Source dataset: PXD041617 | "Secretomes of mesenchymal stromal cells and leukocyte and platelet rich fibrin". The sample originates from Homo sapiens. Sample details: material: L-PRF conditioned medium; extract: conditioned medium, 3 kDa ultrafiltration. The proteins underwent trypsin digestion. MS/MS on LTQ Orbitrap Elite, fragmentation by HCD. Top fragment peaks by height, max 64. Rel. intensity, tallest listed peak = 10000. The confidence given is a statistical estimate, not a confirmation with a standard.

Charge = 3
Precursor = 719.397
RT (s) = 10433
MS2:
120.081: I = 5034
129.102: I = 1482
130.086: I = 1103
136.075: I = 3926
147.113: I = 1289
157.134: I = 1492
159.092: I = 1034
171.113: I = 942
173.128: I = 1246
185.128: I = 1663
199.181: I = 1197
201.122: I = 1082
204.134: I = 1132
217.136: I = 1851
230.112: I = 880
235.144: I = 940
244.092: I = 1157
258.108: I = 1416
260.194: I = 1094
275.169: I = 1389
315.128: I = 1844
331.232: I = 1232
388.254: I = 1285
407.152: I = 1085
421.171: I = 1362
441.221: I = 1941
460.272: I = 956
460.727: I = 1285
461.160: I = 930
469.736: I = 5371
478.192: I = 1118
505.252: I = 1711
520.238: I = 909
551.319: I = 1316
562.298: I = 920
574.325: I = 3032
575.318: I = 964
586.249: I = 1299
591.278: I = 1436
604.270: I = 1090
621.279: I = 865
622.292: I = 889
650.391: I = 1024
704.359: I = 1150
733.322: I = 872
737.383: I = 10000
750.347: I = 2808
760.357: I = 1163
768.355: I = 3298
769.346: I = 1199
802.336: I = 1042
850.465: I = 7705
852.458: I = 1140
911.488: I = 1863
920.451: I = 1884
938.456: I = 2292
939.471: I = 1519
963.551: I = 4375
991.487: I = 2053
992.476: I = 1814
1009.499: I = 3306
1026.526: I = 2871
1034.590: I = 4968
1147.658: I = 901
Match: QEYVTFLGALALIYNEALK
Conf.: 0.90
Runners-up: none in contention
Mods: none; Elemental formula: C102H158N22O29; Monoisotopic mass: 2155.1565 Da; Matched intensity: 67%; Residues the ladder does not order: Q1-E2, L7-G8
Peak assignments: {"147.113": "y1", "260.194": "y2", "331.232": "y3", "460.272": "y4", "574.325": "y5", "737.383": "y6", "850.465": "y7", "963.551": "y8", "1034.590": "y9", "1147.658": "y10", "258.108": "b2", "421.171": "b3", "520.238": "b4", "621.279": "b5", "768.355": "b6", "938.456": "b8", "1009.499": "b9", "129.102": "y1-18", "130.086": "y1-17", "604.270": "b5-17", "750.347": "b6-18", "920.451": "b8-18", "991.487": "b9-18", "992.476": "b9-17", "230.112": "a2", "157.134": "int(AL-28)", "171.113": "int(LG)", "173.128": "int(VT-28)", "185.128": "int(AL)", "201.122": "int(VT)", "244.092": "int(NE)", "315.128": "int(NEA)", "407.152": "int(YNE)", "478.192": "int(YNEA)", "120.081": "immonium F", "136.075": "immonium Y"}